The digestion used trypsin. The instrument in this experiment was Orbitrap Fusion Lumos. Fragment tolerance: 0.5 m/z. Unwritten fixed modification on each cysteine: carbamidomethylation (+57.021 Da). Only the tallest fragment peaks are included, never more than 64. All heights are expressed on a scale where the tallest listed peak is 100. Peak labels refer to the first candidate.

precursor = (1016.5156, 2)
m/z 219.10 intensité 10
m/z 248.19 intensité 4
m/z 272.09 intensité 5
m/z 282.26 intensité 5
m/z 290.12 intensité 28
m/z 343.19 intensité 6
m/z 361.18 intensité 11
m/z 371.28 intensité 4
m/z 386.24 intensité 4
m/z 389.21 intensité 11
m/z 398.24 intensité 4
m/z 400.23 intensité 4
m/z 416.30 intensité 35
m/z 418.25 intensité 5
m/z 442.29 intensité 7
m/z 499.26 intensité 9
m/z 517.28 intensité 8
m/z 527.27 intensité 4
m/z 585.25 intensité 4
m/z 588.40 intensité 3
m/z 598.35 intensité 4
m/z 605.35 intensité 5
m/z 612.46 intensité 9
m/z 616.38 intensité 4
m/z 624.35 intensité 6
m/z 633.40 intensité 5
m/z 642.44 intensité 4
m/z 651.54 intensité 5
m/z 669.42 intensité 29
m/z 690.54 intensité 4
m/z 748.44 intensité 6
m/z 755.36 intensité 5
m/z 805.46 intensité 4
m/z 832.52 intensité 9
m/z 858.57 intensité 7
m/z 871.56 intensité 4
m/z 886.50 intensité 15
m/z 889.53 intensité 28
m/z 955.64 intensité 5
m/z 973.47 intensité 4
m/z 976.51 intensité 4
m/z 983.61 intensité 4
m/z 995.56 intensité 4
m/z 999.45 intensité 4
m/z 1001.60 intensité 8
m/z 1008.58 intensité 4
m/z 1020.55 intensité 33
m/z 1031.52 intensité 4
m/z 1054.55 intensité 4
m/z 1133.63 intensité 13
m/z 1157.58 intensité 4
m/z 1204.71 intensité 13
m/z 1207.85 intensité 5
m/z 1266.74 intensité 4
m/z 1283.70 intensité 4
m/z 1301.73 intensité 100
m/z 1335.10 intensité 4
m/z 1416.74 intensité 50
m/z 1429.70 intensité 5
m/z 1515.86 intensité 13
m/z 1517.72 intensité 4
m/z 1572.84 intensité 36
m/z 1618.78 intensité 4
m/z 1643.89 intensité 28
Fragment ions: y2 +TK (248.19), y4 +PA (416.30), y6 +PV (612.46), y7 +G (669.42), y8 +Y (832.52), y9 +G (889.53), y10 +M (1020.55), y11 +I (1133.63), y12 +A (1204.71), y13 +P (1301.73), y14 +D (1416.74), y15 +V (1515.86), y16 +G (1572.84), y17 +A (1643.89), b2 +SM (219.10), b3 +A (290.12), b4 +V (389.21), b6 +AG (517.28), b7 +V (616.38), b16 (1517.72), y4-H2O (398.24), y13-H2O (1283.70), b3-H2O (272.09), b4-H2O (371.28), b5-H2O (442.29), b6-H2O (499.26), b7-H2O (598.35), b11-NH3 (995.56), a4 (361.18), a7 (588.40)
Top hit: SMAVAGVDPAIMGYGPVPATK
Probability correct: 99%
Close rivals: nothing close
Modified residues: none; Bonds covered: 17 of 20; Neutral mass: 2031.017 Da; Order not fixed by the main ion series: S1-M2, P18-A19, T20-K21